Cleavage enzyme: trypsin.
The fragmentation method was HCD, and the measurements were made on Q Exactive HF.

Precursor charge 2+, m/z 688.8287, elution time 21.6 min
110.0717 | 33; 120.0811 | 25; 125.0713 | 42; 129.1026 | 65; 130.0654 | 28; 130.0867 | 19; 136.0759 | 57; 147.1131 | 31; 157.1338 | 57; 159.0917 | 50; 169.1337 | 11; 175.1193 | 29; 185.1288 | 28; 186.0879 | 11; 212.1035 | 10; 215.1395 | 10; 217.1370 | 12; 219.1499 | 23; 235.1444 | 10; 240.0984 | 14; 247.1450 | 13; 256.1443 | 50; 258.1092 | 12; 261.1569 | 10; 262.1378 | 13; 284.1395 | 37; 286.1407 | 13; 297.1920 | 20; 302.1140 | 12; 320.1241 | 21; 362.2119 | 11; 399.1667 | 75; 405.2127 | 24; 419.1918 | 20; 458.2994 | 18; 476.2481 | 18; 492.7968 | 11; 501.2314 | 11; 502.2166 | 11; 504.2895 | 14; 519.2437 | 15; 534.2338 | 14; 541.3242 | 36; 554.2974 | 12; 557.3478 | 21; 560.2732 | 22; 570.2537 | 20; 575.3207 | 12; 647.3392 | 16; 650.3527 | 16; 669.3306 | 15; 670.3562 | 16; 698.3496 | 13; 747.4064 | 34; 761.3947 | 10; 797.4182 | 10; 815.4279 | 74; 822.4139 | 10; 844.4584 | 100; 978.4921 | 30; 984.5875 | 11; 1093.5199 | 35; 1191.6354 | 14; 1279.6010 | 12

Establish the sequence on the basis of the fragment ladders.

The precursor ion at m/z 688.8287 carries charge 2+, so its neutral mass is 1375.643 Da.

Series: y; read from: C-terminus; start: water plus a proton (19.018):
y1 147.1131: +128.0953 = K
y2 262.1378: +115.0247 = D
y4 519.2437: +257.1059 = a gap that could be A + W, or E + Q
y5 647.3392: +128.0955 = K
y7 815.4279: +168.0887 = a gap that could be A + P
y8 978.4921: +163.0642 = Y
y9 1093.5199: +115.0278 = D
y10 1279.6010: +186.0811 = W
Beyond the last y ion, up to the whole peptide (MH+): 97.05 = P

b series (read from the N-terminus; start 1.007, a proton):
b2 284.1395: +283.1322 = a gap that could be P + W
b3 399.1667: +115.0272 = D

What the steps support is PWDY<168.0887>K<257.1059>DK; they leave the rest open.

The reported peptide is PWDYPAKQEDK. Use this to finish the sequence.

Gap 168.0887 -> PA (168.090)
Gap 257.1059 -> QE (257.101)
The whole peptide comes to 1375.641 Da, against 1375.643 measured.

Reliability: firm, 99%
Labelled peaks:
| m/z | ion |
|---|---|
| 129.1026 | y(1)-18 |
| 130.0867 | y(1)-17 |
| 136.0759 | imm. Y |
| 147.1131 | y(1) |
| 159.0917 | imm. W |
| 256.1443 | a(2) |
| 262.1378 | y(2) |
| 284.1395 | b(2) |
| 297.1920 | internal-PAK |
| 399.1667 | b(3) |
| 501.2314 | y(4)-18 |
| 502.2166 | y(4)-17 |
| 519.2437 | y(4) |
| 554.2974 | internal-PAKQE |
| 647.3392 | y(5) |
| 797.4182 | y(7)-18 |
| 815.4279 | y(7) |
| 978.4921 | y(8) |
| 1093.5199 | y(9) |
| 1279.6010 | y(10) |